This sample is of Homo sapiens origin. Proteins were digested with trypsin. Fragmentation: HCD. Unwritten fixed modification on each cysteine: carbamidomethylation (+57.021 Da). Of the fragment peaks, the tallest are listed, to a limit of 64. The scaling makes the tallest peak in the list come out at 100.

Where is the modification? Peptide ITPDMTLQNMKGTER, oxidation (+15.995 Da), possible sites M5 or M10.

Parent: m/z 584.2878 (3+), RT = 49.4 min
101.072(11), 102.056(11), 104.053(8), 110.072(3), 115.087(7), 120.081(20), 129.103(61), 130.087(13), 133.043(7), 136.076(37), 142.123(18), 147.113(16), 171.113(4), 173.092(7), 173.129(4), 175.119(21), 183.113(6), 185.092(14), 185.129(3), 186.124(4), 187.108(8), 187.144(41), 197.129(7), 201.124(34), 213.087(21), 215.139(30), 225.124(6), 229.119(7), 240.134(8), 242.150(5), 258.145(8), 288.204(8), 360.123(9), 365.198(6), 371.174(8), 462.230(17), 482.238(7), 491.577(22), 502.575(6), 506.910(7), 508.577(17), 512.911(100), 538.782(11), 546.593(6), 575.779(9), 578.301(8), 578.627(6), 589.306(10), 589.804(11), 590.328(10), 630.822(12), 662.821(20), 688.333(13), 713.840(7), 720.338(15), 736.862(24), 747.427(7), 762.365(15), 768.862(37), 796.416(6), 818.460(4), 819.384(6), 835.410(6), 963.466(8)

A modification at M5 accounts for y9++ at 538.782, y10++ at 589.306 and y8 at 963.466, whereas one at M10 does not. M5 is the modified position, so the peptide reads ITPDM[Oxidation]TLQNMKGTER.

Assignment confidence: 99%
Marked peaks:
- 101.072: immonium Q
- 102.056: immonium E
- 104.053: immonium M
- 175.119: y1
- 187.144: a2
- 197.129: b2-H2O
- 215.139: b2
- 360.123: PDM[Oxidation] internal
- 462.230: y4
- 482.238: y8++
- 512.911: y13+++
- 538.782: y9++
- 546.593: y14+++
- 589.306: y10++
- 589.804: y10++ M+1
- 590.328: y5
- 630.822: y11-CH4SO++
- 662.821: y11++
- 688.333: y12-CH4SO++
- 720.338: y12++
- 736.862: y13-CH4SO++
- 768.862: y13++
- 819.384: y14++
- 835.410: y7
- 963.466: y8